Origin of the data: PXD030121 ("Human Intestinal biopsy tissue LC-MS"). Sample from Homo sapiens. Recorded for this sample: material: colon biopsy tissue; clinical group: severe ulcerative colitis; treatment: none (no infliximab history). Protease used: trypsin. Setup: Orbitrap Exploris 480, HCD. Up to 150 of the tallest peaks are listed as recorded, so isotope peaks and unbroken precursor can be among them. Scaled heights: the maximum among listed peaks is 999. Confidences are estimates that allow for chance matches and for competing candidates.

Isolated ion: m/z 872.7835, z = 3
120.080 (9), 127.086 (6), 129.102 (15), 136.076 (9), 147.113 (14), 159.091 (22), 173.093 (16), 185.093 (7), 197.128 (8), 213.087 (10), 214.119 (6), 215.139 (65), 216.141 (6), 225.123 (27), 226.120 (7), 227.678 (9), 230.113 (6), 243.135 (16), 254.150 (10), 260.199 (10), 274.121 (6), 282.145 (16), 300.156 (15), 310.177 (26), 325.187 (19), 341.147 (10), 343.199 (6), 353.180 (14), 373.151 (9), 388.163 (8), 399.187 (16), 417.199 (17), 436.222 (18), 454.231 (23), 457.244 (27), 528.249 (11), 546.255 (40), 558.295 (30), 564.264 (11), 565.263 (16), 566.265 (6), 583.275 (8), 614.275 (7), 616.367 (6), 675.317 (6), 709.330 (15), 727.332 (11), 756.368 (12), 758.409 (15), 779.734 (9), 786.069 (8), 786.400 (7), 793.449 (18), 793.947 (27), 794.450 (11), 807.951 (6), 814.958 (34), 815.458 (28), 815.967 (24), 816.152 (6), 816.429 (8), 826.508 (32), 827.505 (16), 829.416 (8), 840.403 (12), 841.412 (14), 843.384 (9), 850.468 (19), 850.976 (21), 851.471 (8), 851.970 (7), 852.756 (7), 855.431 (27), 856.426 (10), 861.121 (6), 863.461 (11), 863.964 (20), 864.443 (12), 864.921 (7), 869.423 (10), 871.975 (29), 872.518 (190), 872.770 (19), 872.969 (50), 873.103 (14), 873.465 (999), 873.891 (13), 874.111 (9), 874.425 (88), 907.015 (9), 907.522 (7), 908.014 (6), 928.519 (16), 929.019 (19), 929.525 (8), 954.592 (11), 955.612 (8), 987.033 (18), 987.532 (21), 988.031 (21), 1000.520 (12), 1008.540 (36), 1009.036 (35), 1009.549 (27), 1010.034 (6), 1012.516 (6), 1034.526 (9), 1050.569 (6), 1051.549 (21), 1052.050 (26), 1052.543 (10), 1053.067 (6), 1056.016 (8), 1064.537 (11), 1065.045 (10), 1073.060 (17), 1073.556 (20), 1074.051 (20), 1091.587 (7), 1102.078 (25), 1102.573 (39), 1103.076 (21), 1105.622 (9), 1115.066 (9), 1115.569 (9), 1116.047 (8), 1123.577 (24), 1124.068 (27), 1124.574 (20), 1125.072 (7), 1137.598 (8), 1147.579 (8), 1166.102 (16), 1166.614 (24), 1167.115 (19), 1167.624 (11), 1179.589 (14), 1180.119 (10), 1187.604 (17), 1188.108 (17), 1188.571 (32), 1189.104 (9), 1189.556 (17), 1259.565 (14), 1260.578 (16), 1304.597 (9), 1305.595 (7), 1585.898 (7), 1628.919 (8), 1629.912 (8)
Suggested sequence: ELGATEC[+57.0215]INPQDYK[+43.0058]KPIQEVLK, 75%; else none of these, 25%
Precursor neutral mass: 2615.329 Da
Assigned peaks: 129.10 [y1-H2O]; 136.08 [immonium Y]; 147.11 [y1]; 215.14 [a2]; 216.14 [a2 isotope]; 225.12 [b2-H2O]; 230.11 [int(GAT)]; 243.14 [b2]; 260.20 [y2]; 282.15 [b3-H2O]; 300.16 [b3]; 325.19 [int(INP)]; 341.15 [int(PQD)]; 343.20 [int(LGAT)]; 353.18 [b4-H2O]; 388.16 [int(C[+57.0215]IN)]; 454.23 [b5-H2O]; 583.28 [b6-H2O]; 616.37 [y5]; 814.96 [y13++]; 815.46 [y13++ isotope]; 815.97 [y13++ 2nd isotope]; 826.51 [y7]; 827.51 [y7 isotope]; 863.46 [y14-NH3++]; 863.96 [y14-NH3++ isotope]; 928.52 [y15++]; 929.02 [y15++ isotope]; 929.53 [y15++ 2nd isotope]; 954.59 [y8]; 1008.54 [y16++]; 1009.04 [y16++ isotope]; 1056.02 [b18-H2O++]; 1064.54 [y17-NH3++]; 1065.05 [y17-NH3++ isotope]; 1073.06 [y17++]; 1073.56 [y17++ isotope]; 1074.05 [y17++ 2nd isotope]; 1115.07 [y18-NH3++]; 1115.57 [y18-NH3++ isotope]; 1123.58 [y18++]; 1187.60 [y20++]; 1188.11 [y20++ isotope]; 1628.92 [y13]; 1629.91 [y13 isotope]